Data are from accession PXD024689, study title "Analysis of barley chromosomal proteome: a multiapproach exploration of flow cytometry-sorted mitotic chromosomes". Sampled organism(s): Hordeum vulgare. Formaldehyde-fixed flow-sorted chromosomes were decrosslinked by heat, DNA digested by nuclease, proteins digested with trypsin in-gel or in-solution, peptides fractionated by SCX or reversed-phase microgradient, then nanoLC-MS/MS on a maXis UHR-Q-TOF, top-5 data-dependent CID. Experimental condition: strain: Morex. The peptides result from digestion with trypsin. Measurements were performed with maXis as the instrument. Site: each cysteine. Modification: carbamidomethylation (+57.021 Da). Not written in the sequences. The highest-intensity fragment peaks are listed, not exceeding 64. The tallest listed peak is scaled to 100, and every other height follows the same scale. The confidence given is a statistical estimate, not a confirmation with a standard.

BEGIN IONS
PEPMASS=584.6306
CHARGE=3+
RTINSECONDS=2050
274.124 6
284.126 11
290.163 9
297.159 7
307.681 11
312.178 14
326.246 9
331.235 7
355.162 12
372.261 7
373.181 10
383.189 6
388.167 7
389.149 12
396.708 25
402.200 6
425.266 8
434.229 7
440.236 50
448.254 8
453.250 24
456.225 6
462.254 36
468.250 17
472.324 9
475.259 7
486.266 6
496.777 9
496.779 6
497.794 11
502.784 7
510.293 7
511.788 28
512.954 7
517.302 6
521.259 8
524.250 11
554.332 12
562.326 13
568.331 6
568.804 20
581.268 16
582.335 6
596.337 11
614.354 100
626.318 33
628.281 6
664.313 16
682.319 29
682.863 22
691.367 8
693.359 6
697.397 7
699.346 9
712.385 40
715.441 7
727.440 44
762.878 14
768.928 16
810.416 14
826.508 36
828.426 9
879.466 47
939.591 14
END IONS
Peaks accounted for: y2 +HR (312.178), y3 +L (425.266), y4 +H (562.326), y7 +PGY (879.466), y7++ (440.236), y8++ +L (496.777), y10++ +GS (568.804), y11++ +D (626.318), y12++ +L (682.863), y13++ +C (762.878), b4 (388.167), b13++ (664.313), internal CLD (389.149)
Candidate: GAVCLDGSLPGYHLHR - 99%
Formula: C76H118N24O22S
Calculated monoisotopic mass: 1750.8573 Da
Precursor mass error: +7.2 ppm
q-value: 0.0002
From protein: Pectin acetylesterase (LOC123425144, A0A8I7B2C9)
Location: 60-75
Taxon: Hordeum vulgare
Precursor neutral mass: 1750.870 Da
Further peaks fit a co-eluting peptide: LVLPGELAKHAVSEGTK [z=3] - b3 (326.246), y4 (434.229), y5 (521.259), y7 (691.367), y8 (828.426)